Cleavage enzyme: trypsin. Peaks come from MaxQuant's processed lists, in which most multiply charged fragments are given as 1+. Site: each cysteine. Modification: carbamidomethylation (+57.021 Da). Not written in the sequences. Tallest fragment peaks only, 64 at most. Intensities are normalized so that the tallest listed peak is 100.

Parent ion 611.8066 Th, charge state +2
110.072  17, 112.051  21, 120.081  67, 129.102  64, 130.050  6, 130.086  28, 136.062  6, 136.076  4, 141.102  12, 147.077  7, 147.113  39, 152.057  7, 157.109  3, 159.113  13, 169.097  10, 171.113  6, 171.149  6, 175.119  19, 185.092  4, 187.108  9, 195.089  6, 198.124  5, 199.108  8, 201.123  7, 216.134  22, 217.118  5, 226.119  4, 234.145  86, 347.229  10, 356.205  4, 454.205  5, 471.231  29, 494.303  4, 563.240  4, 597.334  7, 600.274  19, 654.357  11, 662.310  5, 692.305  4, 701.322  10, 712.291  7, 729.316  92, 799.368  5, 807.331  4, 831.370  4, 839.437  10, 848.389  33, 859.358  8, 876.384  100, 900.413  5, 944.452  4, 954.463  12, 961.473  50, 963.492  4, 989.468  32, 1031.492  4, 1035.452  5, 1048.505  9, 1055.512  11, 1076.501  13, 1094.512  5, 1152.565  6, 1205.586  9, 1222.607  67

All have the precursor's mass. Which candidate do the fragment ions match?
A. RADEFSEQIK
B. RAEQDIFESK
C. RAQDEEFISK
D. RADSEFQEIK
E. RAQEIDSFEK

C, sequence RAQDEEFISK. Matching the b and y ions to the spectrum gives 2 for A, 5 for B, 10 for C, 2 for D and 3 for E.

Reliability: 0.99
Peak labels: imm F = 120.081, y1-H2O+ = 129.102, y1-NH3+ = 130.086, y1+ = 147.113, int IS = 201.123, y2-H2O+ = 216.134, y2-NH3+ = 217.118, y2+ = 234.145, y3+ = 347.229, b3+ = 356.205, b4-NH3+ = 454.205, b4+ = 471.231, b5+ = 600.274, a6+ = 701.322, b6-NH3+ = 712.291, b6+ = 729.316, a7+ = 848.389, b7-NH3+ = 859.358, b7+ = 876.384, a8+ = 961.473, b8+ = 989.468, a9+ = 1048.505, b9+ = 1076.501, prec+ = 1222.607